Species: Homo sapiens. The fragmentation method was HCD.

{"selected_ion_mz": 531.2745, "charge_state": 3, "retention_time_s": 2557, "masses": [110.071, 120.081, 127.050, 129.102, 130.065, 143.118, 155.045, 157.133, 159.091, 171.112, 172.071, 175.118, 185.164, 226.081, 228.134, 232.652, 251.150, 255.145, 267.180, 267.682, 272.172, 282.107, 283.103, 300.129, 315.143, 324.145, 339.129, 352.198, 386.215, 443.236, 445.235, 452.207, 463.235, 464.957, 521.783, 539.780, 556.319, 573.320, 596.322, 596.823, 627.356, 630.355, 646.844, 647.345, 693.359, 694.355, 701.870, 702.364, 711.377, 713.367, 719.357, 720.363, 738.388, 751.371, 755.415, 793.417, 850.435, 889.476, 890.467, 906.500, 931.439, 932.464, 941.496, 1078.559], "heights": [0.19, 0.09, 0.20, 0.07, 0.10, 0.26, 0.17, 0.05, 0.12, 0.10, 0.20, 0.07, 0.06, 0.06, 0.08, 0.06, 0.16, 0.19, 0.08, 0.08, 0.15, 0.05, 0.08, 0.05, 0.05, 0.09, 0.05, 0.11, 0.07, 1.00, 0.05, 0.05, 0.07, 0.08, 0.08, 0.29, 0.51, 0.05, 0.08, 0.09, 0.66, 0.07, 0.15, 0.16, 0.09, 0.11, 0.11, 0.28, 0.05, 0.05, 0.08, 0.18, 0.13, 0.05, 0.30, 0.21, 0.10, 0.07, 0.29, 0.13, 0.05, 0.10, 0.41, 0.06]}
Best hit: GNQTLHWQAIGNPR
Posterior probability: 99%
Modified residues: none
Chemical formula: C69H106N24O20
Calculated mass: 1590.8015 Da
Error: +0.1 ppm
Explained intensity: 68%
Protein match: Somatomedin-B and thrombospondin type-1 domain-containing protein (SBSPON, Q8IVN8)
Position in protein: 226-239
Species: Homo sapiens
Neutral mass: 1590.802 Da
Order not shown by the fragments: G1-N2
Marked peaks: 175.118 = y1 | 272.172 = y2 | 386.215 = y3 | 443.236 = y4 | 556.319 = y5 | 627.356 = y6 | 755.415 = y7 | 941.496 = y8 | 1078.559 = y9 | 539.780 = y9++ | 596.322 = y10++ | 646.844 = y11++ | 172.071 = b2 | 300.129 = b3 | 255.145 = y2-NH3 | 738.388 = y7-NH3 | 701.870 = y12-H2O++ | 702.364 = y12-NH3++ | 155.045 = b2-NH3 | 283.103 = b3-NH3 | 143.118 = internal IG-CO | 171.112 = internal IG | 251.150 = internal LH | 315.143 = internal WQ | 324.145 = internal HW | 352.198 = internal TLH | 452.207 = internal HWQ | 110.071 = imm H | 159.091 = imm W | 596.823 = y10++ isotope | 647.345 = y11++ isotope